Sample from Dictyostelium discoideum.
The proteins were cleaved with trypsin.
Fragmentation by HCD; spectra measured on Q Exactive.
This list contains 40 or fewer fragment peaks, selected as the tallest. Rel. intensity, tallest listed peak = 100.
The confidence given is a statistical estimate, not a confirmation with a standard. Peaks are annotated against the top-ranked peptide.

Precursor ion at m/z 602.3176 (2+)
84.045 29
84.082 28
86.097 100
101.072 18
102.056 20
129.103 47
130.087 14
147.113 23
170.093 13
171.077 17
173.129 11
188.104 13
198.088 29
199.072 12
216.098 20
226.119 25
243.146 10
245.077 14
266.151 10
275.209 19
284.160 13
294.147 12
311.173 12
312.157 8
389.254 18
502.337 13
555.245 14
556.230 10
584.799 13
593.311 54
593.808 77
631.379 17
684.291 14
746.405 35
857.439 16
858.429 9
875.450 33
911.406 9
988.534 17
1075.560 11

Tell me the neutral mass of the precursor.
1202.621 Da, which is the difference m/z − 1.00728 multiplied by 2.

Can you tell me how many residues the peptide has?
The peptide has 10 residues.

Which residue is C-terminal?
Lysine, K.

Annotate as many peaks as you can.
y1 at 147.113; y2 at 275.209; y3 at 389.254; y4 at 502.337; y5 at 631.379; y6 at 746.405; y7 at 875.450; y8 at 988.534; y9 at 1075.560; b2 at 216.098; y1-H2O at 129.103; y1-NH3 at 130.087; y7-H2O at 857.439; y7-NH3 at 858.429; b2-H2O at 198.088; b2-NH3 at 199.072; b3-H2O at 311.173; b3-NH3 at 312.157; b5-H2O at 555.245; b5-NH3 at 556.230; b6-H2O at 684.291; b8-H2O at 911.406; a1 at 101.072; a2 at 188.104; precursor-H2O²⁺ at 593.311; precursor-NH3²⁺ at 593.808; int NK at 243.146; int ED at 245.077; E-H2O immonium at 84.045; K-NH3 immonium at 84.082; L/I immonium at 86.097; E immonium at 102.056

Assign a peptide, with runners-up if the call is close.
- QSIEDELNKK, 99%

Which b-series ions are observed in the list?
b2.